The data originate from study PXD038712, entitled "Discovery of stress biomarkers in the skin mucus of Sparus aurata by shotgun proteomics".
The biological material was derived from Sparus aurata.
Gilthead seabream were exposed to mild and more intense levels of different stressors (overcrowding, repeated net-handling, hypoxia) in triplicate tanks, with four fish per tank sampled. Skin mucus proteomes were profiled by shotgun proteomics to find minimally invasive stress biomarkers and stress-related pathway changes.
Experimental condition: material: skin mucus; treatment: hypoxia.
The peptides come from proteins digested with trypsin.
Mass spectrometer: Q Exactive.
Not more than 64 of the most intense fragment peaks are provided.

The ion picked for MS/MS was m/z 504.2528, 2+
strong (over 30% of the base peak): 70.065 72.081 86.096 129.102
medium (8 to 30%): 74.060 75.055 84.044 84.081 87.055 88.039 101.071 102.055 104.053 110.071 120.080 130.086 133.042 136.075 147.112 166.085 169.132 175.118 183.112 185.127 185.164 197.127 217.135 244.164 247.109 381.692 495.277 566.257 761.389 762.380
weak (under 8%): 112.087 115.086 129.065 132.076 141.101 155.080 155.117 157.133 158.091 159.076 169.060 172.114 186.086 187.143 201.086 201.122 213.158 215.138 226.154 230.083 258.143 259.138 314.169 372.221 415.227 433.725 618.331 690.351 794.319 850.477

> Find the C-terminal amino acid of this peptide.
K, lysine.

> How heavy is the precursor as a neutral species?
Neutral mass = 2 × (m/z − 1.00728) = 1006.491 Da.

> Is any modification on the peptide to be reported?
The answer is yes: oxidation on M2.

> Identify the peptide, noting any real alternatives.
VM[+15.9949]AFQGNPK
Certainty: 99%

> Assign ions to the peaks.
V immonium = 72.081 | P immonium = 70.065 | y(1)-H2O = 129.102 | K-NH3 immonium = 84.081 | Q-NH3 immonium = 84.044 | y(1) = 147.112 | F immonium = 120.080 | Q immonium = 101.071 | M immonium = 104.053 | y(2) = 244.164 | y(7) = 761.389 | y(1)-NH3 = 130.086 | b(2)-CH4SO = 183.112 | N immonium = 87.055 | b(2) = 247.109 | y(4) = 415.227 | y(6) = 690.351 | y(2)-H2O = 226.154